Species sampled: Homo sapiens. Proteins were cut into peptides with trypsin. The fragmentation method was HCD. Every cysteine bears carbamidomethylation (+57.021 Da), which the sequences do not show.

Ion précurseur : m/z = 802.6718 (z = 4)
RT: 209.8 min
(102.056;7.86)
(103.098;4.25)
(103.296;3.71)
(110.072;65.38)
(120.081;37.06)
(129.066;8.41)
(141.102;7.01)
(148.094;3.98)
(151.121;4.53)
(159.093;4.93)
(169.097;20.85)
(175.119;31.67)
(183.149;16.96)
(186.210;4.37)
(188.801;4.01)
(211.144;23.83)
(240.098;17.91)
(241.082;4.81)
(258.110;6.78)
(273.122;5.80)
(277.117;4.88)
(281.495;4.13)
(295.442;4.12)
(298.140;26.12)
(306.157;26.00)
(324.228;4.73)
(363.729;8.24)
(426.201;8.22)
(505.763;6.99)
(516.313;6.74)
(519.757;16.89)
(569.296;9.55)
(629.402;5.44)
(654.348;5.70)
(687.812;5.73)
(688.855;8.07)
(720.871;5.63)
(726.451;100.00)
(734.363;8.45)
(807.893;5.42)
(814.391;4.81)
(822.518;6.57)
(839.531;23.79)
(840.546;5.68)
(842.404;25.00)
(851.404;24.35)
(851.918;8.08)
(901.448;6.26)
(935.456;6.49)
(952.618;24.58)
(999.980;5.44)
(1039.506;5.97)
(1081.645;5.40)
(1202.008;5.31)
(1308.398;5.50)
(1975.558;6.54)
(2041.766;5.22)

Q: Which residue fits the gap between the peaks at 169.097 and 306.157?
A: Delta = 137.060; match: histidine (H) (residue mass 137.059).

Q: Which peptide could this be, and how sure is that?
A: PAHPEAVQAHVLGCFSPAEQELLPLLLDR
Posterior probability: 99%
Alternative assignments: none in contention

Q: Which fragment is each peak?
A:
y1 +R: 175.119
y4 +LLD: 516.313
y5 +L: 629.402
y6 +P: 726.451
y6++: 363.729
y7 +L: 839.531
y8 +L: 952.618
y9 +E: 1081.645
b2 +PA: 169.097
b3 +H: 306.157
b9: 901.448
b10++ +H: 519.757
b11++ +V: 569.296
b13++ +LG: 654.348
b14++ +C: 734.363
b15++ +F: 807.893
b16++ +S: 851.404
b18++ +PA: 935.456
b19++ +E: 999.980
y2-NH3: 273.122
y7-NH3: 822.518
b16-H2O++: 842.404
a2: 141.102
LP-CO internal: 183.149
LP internal: 211.144
EQ-H2O internal: 240.098
EQ internal: 258.110
PEA internal: 298.140
LLP internal: 324.228
PAEQ internal: 426.201
immonium E: 102.056
immonium H: 110.072
immonium F: 120.081

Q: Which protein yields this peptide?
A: Peptidyl-tRNA hydrolase (PTRH1, Q86Y79), residues 166 to 194.

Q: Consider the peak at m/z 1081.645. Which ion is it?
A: You are looking at y9 at m/z 1081.645, which corresponds to the last 9 residues (ELLPLLLDR), charge 1+.

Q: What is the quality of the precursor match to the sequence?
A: We calculate m/z 802.6709, so the error is +1.1 ppm.